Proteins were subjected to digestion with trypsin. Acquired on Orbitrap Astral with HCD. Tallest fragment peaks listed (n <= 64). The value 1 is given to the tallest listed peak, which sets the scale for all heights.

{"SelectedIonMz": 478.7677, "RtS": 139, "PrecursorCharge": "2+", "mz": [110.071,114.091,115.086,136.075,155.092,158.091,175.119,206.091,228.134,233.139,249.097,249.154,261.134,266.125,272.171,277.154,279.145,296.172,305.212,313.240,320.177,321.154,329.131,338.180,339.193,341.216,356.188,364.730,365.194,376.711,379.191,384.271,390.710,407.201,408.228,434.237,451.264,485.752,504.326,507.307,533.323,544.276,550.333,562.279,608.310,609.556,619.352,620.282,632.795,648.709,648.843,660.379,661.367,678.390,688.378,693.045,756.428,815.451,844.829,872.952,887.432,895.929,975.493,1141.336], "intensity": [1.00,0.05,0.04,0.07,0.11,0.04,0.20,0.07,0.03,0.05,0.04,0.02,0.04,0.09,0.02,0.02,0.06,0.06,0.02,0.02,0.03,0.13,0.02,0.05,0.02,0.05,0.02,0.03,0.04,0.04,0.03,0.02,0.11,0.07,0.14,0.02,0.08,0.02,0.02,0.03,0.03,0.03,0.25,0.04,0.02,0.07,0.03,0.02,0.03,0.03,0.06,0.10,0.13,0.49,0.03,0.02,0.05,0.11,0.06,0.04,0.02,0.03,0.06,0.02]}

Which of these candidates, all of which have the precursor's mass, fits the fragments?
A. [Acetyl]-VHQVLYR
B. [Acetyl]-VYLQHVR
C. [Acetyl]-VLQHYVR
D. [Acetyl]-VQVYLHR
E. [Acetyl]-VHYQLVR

A

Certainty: 99%
Fragment matches: y1 175.119, y2 338.180, y3 451.264, y4 550.333, y5 678.390, y6 815.451, y6++ 408.228, b2 279.145, b3 407.201, b5 619.352, y1-NH3 158.091, y2-NH3 321.154, y3-NH3 434.237, y5-NH3 661.367, b2-H2O 261.134, a1 114.091, QV internal 228.134, HQ internal 266.125, LY internal 277.154, QVL internal 341.216, HQV internal 365.194, H immonium 110.071, Y immonium 136.075